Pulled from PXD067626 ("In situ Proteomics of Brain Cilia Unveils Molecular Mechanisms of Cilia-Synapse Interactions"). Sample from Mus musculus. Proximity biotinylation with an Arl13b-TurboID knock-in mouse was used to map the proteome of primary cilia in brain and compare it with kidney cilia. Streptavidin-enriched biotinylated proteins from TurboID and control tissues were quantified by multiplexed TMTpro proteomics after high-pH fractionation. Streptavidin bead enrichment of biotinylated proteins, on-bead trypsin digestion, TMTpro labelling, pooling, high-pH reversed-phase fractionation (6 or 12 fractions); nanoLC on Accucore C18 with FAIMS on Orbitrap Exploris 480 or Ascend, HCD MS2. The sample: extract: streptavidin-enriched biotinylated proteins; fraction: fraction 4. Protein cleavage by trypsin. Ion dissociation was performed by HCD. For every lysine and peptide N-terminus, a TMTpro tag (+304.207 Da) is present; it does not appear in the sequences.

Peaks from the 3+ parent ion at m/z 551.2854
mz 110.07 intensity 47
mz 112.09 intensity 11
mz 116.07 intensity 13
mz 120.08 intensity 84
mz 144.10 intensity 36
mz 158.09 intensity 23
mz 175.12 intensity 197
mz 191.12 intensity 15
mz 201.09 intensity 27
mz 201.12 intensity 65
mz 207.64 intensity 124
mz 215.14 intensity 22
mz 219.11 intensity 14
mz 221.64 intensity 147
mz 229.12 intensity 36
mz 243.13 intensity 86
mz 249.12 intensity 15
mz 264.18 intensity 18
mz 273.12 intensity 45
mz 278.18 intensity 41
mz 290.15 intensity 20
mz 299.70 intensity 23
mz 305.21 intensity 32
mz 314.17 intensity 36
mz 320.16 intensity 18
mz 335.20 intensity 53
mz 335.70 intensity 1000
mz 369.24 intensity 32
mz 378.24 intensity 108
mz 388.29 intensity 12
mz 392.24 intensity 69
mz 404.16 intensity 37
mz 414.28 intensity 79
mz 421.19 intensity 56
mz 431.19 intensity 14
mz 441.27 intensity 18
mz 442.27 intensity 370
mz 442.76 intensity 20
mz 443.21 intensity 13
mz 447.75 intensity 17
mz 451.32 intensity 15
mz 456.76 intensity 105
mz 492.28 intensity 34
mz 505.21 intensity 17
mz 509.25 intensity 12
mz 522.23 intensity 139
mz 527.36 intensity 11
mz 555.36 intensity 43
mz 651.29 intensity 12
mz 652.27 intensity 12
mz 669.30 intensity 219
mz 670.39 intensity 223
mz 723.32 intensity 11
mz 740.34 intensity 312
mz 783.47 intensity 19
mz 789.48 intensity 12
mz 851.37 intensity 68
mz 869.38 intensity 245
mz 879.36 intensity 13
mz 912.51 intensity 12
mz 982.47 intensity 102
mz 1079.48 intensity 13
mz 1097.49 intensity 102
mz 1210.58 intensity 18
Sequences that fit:
1) HLDIEAFTMDR (confidence 99%)
Modified residues: only the fixed ones; Molecular formula: C66[13C]7H115N17[15N]2O22S; Calculated monoisotopic mass: 1650.8360 Da; Precursor error: -1.0 ppm; Explained intensity: 89%; Backbone bonds with an ion: 10 of 10; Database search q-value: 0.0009; Taxon: Mus musculus; Neutral mass: 1650.834 Da; Cleavage: one end was not made by the enzyme; Order not fixed by the main ion series: none
Identified fragments: 110.07 -> imm. H; 112.09 -> imm. R-NH3; 120.08 -> imm. F; 158.09 -> y1-NH3+; 175.12 -> y1+; 191.12 -> internal AF-CO; 201.09 -> internal EA; 201.12 -> internal LD-CO; 215.14 -> internal IE-CO; 219.11 -> internal AF; 221.64 -> b1++; 229.12 -> internal LD; 243.13 -> internal IE; 249.12 -> internal FT; 273.12 -> y2-NH3+; 278.18 -> b2++; 290.15 -> y2+; 305.21 -> whole tag; 314.17 -> internal IEA; 320.16 -> internal AFT; 335.70 -> b3++; 392.24 -> b4++; 404.16 -> y3-NH3+; 414.28 -> a1+; 421.19 -> y3+; 442.27 -> b1+; 447.75 -> b5-H2O++; 456.76 -> b5++; 492.28 -> b6++; 505.21 -> y4-NH3+; 522.23 -> y4+; 527.36 -> a2+; 555.36 -> b2+; 651.29 -> y5-H2O+; 652.27 -> y5-NH3+; 669.30 -> y5+; 670.39 -> b3+; 723.32 -> y6-NH3+; 740.34 -> y6+; 783.47 -> b4+; 851.37 -> y7-H2O+; 869.38 -> y7+; 912.51 -> b5+; 982.47 -> y8+; 1079.48 -> y9-H2O+; 1097.49 -> y9+; 1210.58 -> y10+